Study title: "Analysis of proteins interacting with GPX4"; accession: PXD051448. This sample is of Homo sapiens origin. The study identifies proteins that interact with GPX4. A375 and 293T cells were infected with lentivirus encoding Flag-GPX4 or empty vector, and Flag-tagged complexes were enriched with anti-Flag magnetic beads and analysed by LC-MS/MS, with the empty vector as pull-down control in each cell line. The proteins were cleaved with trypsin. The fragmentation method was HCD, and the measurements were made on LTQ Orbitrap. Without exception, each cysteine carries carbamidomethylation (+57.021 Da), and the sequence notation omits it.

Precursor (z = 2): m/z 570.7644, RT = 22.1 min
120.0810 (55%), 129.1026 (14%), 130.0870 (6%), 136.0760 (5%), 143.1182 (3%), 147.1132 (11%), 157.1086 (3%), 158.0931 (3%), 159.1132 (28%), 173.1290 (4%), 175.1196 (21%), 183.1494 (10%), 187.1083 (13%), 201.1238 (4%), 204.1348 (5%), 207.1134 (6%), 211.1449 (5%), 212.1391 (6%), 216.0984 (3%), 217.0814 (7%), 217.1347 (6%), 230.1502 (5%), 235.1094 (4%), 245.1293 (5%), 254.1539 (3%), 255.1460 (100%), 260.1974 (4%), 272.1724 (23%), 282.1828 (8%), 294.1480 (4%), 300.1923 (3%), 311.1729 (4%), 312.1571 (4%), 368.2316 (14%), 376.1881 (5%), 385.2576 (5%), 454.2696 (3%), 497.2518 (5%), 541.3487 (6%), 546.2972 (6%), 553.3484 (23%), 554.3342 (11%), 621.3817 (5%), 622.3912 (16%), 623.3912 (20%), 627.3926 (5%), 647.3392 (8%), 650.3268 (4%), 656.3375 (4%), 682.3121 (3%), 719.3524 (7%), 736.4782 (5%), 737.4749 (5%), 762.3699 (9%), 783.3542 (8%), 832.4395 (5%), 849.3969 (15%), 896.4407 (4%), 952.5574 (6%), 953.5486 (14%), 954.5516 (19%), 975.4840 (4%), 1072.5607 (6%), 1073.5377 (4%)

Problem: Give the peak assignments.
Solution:
* 147.1132 = y1
* 204.1348 = y2
* 376.1881 = y4
* 546.2972 = y6
* 647.3392 = y7
* 762.3699 = y8
* 849.3969 = y9
* 129.1026 = y1-18
* 130.0870 = y1-17
* 187.1083 = y2-17
* 120.0810 = imm(F)

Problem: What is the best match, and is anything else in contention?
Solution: GSFSDTGLGDGK [0.99]

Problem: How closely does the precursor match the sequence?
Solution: The m/z should be 570.7620 in theory, so the error is +4.2 ppm.

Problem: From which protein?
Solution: Thyroid hormone receptor-associated protein 3 (THRAP3, Q9Y2W1), residues 376 to 387.

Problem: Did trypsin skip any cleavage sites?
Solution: Missed sites: 0.

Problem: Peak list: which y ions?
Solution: y1, y2, y4, y6, y7, y8 and y9.